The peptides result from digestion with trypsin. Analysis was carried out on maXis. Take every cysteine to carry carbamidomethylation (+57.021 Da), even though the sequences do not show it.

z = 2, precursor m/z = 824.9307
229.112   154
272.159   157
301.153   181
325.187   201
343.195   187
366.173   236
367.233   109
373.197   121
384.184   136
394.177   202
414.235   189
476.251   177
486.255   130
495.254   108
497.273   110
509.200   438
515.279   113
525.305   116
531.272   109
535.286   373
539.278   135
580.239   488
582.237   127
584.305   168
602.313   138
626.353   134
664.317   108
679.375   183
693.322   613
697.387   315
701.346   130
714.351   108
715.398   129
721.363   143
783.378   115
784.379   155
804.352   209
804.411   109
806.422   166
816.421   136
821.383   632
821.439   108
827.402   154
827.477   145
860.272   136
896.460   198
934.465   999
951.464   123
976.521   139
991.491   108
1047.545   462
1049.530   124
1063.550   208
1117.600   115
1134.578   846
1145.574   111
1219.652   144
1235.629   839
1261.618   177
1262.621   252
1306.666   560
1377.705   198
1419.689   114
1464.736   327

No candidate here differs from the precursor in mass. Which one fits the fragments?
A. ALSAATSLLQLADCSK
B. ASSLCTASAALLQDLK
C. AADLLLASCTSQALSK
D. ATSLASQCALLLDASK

Answer: A
Counting the matched b and y ions gives 18 for A, 0 for B, 0 for C and 1 for D.

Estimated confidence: 0.99
Fragment assignments: 272.159 b_3, 325.187 b_4-H2O, 343.195 b_4, 394.177 y_3, 414.235 b_5, 497.273 b_6-H2O, 509.200 y_4, 515.279 b_6, 580.239 y_5, 584.305 b_7-H2O, 602.313 b_7, 693.322 y_6, 697.387 b_8-H2O, 715.398 b_8, 804.352 y_7-NH3, 816.421 parent-NH3^2, 821.383 y_7, 934.465 y_8, 1047.545 y_9, 1134.578 y_10, 1235.629 y_11, 1306.666 y_12, 1377.705 y_13, 1464.736 y_14